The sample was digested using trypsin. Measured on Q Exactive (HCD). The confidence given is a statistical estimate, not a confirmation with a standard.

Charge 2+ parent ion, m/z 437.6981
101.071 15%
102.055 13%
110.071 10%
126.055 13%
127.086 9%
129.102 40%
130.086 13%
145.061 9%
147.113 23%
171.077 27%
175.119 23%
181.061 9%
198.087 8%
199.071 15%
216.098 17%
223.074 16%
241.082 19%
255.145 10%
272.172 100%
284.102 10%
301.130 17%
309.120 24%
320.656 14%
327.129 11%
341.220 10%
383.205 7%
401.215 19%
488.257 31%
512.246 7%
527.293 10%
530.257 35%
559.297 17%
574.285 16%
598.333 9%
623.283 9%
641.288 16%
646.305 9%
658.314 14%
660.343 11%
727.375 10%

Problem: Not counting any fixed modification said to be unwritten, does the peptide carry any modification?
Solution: None to report.

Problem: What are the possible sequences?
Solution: ESQEEPR
Chance of being right: 99%

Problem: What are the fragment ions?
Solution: y2 at 272.172; y4 at 530.257; y1 at 175.119; y3 at 401.215; int SQ at 216.098; y5-NH3 at 641.288; imm Q at 101.071; b2-H2O at 199.071; y5 at 658.314; y5-H2O++ at 320.656; a1 at 102.055; b3-H2O at 327.129; y2-NH3 at 255.145; int SQ-H2O at 198.087; y3-H2O at 383.205; y4-H2O at 512.246

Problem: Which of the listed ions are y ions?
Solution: y1, y2, y3, y4 and y5.